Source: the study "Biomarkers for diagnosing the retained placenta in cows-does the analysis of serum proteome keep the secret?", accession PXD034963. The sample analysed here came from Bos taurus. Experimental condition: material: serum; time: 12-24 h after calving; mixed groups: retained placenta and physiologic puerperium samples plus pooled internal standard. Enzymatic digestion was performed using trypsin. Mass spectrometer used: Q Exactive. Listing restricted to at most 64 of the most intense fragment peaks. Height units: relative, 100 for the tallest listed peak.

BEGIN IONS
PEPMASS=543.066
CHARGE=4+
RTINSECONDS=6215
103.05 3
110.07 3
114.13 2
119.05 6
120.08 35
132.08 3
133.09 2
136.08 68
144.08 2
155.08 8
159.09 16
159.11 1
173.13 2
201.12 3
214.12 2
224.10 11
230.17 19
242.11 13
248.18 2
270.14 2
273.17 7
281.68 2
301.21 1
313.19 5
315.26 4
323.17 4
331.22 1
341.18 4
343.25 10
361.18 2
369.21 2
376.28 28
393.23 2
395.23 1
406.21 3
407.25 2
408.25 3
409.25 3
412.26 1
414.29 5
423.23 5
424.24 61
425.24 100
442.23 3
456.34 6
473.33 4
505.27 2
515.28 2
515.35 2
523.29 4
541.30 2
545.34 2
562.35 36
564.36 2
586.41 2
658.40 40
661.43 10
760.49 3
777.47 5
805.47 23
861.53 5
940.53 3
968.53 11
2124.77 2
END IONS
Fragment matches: 136.08 [Imm-Y] | 658.40 [b4] | 562.35 [y2] | 120.08 [Imm-F] | 376.28 [y1] | 805.47 [b5] | 230.17 [intact tag] | 159.09 [Imm-W] | 242.11 [int PGS] | 968.53 [b6] | 224.10 [int PGS-H2O] | 661.43 [y3] | 343.25 [b1] | 155.08 [int PG] | 273.17 [y2-NH3^2] | 456.34 [b2] | 861.53 [y5] | 777.47 [a5] | 341.18 [int PGSV] | 315.26 [a1] | 940.53 [a6] | 442.23 [int PGSVT] | 201.12 [int IS] | 760.49 [y4] | 541.30 [int PGSVTV] | 281.68 [y2^2] | 545.34 [y2-NH3] | 173.13 [int IS-CO] | 331.22 [y3^2]
Matches:
1. [+229.1629]-LISDFYPGSVTVVWK[+229.1629], 99%
Modifications: a TMT 6/10/11-plex tag on the N-terminus and a TMT 6/10/11-plex tag on K15 | Elemental formula: C99[13C]8H163N19[15N]2O26 | Calculated mass: 2168.2287 Da | Matched intensity: 61% | Backbone bonds with an ion: 10 of 14 | Measured neutral mass: 2168.235 Da | Peptide ends: one end was not made by the enzyme